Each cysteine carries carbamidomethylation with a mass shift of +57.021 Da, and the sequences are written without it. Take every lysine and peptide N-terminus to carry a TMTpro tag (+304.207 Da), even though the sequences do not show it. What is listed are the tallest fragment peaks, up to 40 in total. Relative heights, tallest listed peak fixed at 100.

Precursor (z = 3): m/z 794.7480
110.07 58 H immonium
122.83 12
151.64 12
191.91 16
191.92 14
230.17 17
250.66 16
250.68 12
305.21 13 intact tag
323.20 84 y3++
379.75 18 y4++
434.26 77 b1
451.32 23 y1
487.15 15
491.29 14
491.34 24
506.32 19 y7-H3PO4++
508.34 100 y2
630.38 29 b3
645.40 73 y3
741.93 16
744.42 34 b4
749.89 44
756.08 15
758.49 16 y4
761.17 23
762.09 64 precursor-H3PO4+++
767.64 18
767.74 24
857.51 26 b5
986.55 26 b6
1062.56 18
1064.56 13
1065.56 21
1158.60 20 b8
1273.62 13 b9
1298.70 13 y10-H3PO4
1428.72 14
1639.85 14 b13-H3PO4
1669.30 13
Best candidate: EPVNLEGDDAS[+79.9663]LIHGK - very high
Elemental formula: C88[13C]14H167N22[15N]4O36P
Calculated monoisotopic mass: 2381.2125 Da
Precursor mass error: +4.1 ppm
Cleavages seen: 11 of 15
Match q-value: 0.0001
From protein: Sodium-dependent neutral amino acid transporter B(0)AT2 (Slc6a15, Q8BG16)
Position in protein: 665-680
Observed mass: 2381.222 Da
Order taken from the database: P2-V3, G7-D8, A10-L12

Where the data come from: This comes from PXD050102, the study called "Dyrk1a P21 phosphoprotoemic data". Organism(s): Mus musculus. Sample conditions: material: whole brain; time: postnatal day 21; extract: phosphopeptide immunoaffinity enrichment. Enzyme: trypsin. MS instrument: Orbitrap Fusion | fragmentation: HCD.